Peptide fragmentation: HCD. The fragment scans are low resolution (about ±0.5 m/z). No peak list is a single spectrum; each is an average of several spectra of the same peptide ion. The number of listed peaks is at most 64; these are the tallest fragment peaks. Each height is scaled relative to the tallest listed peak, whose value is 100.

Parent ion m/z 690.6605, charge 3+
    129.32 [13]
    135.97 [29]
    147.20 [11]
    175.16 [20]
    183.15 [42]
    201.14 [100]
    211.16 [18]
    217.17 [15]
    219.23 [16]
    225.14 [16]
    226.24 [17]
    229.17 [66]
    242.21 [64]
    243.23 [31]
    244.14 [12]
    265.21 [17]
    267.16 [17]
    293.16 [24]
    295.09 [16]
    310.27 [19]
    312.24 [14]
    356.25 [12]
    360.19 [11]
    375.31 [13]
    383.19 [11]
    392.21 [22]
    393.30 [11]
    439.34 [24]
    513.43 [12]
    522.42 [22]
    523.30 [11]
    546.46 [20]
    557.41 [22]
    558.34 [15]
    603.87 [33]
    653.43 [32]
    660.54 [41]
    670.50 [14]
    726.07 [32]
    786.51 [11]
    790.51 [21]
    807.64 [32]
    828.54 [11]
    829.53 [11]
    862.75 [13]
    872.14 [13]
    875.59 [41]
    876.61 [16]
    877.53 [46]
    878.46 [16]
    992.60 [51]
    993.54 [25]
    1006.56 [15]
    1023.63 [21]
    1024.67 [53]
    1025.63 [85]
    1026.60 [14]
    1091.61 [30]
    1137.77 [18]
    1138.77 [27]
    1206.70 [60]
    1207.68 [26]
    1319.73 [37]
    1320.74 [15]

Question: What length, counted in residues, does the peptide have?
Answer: Residue count: 17.

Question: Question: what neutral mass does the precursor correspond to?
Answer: In daltons, 2068.960, from (m/z − 1.00728) × 3.

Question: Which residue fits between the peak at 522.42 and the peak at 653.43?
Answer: Gap of 131.01 observed, consistent with residue mass 131.04 for methionine (M).

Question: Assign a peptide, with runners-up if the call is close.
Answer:
#1 EVVEYMLDVDSHMFSLR	99%

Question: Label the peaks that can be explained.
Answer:
- 175.16: y1
- 375.31: y3
- 522.42: y4
- 653.43: y5
- 790.51: y6
- 877.53: y7
- 992.60: y8
- 1091.61: y9
- 546.46: y9^2
- 1206.70: y10
- 603.87: y10^2
- 1319.73: y11
- 660.54: y11^2
- 726.07: y12^2
- 807.64: y13^2
- 872.14: y14^2
- 229.17: b2
- 211.16: b2-H2O
- 310.27: b3-H2O
- 201.14: a2
- 439.34: b4-H2O or y7^2
- 878.46: y7+i
- 993.54: y8+i
- 1207.68: y10+i
- 1320.74: y11+i

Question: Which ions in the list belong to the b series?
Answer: b2.

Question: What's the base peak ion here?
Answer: The ion a2 accounts for m/z 201.14: the first 2 residues (EV), charge 1+, minus CO.

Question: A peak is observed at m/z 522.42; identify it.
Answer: m/z 522.42 = y4; the last 4 residues (FSLR), charge 1+.

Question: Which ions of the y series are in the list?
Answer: y1, y3, y4, y5, y6, y7, y8, y9, y10, y11, y12, y13 and y14.